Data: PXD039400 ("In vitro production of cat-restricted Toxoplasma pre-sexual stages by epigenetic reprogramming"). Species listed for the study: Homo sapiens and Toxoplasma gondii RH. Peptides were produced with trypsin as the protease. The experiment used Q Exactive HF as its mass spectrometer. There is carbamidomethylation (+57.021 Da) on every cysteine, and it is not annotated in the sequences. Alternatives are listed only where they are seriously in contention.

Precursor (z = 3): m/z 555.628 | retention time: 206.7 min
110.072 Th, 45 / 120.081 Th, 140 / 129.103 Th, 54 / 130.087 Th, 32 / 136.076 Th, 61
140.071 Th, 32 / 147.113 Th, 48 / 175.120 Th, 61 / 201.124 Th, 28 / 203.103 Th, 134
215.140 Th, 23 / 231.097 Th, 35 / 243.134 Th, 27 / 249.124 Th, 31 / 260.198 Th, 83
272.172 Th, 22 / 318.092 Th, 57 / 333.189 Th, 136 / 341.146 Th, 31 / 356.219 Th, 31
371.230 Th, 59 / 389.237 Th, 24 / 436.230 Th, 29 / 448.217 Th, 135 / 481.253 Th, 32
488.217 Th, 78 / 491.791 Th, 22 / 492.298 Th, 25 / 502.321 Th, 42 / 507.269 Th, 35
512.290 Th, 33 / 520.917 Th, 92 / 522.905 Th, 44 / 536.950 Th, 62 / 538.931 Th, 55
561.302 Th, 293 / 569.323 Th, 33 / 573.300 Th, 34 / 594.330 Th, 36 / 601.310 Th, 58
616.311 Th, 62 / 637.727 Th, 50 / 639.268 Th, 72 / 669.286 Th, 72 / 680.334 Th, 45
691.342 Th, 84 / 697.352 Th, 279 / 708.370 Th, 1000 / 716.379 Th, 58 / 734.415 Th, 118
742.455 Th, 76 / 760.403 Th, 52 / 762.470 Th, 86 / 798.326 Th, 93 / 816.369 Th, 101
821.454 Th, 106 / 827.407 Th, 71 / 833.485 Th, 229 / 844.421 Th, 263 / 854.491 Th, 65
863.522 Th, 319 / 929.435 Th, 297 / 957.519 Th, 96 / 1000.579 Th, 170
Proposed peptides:
#1 DLKPENFLFLDSAR: 99%
Formula: C76H117N19O23
Share of listed intensity explained: 43%
Bond coverage: 7 of 13
Precursor neutral mass: 1663.862 Da
Annotation:
mz,ion
120.081,imm(F)
175.120,y1
201.124,a2
333.189,y3
341.146,internal PEN
448.217,y4
488.217,internal PENF
561.302,y5
680.334,b6-NH3
691.342,y6-NH3
697.352,b6
708.370,y6
821.454,y7
844.421,b7